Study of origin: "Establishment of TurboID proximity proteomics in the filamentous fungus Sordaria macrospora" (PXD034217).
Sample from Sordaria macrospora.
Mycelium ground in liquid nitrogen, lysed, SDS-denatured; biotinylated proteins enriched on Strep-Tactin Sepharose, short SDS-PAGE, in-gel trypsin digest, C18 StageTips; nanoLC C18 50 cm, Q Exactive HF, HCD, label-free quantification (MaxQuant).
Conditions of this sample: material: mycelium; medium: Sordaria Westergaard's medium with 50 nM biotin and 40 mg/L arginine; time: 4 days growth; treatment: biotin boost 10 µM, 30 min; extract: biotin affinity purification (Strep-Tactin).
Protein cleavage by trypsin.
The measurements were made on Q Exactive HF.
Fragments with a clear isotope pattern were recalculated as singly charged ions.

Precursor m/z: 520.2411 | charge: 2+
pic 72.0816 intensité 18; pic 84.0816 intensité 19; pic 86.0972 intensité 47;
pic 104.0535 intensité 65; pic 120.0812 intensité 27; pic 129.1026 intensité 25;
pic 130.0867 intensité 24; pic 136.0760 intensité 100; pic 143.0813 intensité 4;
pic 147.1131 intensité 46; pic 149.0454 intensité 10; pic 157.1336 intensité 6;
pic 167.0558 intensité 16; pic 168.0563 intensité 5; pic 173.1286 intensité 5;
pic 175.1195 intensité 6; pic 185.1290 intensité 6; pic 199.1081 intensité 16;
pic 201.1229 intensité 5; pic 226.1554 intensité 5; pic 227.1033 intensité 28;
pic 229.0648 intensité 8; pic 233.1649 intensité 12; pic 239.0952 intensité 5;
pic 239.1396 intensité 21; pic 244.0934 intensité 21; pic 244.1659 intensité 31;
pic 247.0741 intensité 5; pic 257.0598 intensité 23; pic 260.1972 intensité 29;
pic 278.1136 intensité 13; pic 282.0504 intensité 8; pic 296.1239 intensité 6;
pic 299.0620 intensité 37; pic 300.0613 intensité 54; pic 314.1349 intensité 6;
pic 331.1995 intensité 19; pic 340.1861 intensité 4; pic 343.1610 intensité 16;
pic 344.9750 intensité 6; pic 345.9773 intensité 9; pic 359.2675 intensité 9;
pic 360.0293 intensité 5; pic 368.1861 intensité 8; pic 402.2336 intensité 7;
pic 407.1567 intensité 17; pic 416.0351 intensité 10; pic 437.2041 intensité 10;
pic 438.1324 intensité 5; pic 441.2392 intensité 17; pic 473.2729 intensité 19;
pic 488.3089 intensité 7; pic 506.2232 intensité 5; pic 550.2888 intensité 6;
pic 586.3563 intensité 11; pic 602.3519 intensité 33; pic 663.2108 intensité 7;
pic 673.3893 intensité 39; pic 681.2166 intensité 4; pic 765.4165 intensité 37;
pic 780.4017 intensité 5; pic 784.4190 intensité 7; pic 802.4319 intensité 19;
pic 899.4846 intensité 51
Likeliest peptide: [Formyl]-DMYNEVLK
Estimated confidence: 0.80
Precursor neutral mass: 1038.468 Da
Peak assignments: 72.0816 is Imm-V, 84.0816 is Imm-K-NH3, 86.0972 is Imm-L/I, 104.0535 is Imm-M, 129.1026 is y1-H2O, 130.0867 is y1-NH3, 136.0760 is Imm-Y, 147.1131 is y1, 247.0741 is a2, 257.0598 is b2-H2O, 260.1972 is y2, 343.1610 is NEV internal, 359.2675 is y3, 407.1567 is YNE internal, 438.1324 is b3, 488.3089 is y4, 506.2232 is YNEV internal, 602.3519 is y5, 663.2108 is b5-H2O, 681.2166 is b5, 765.4165 is y6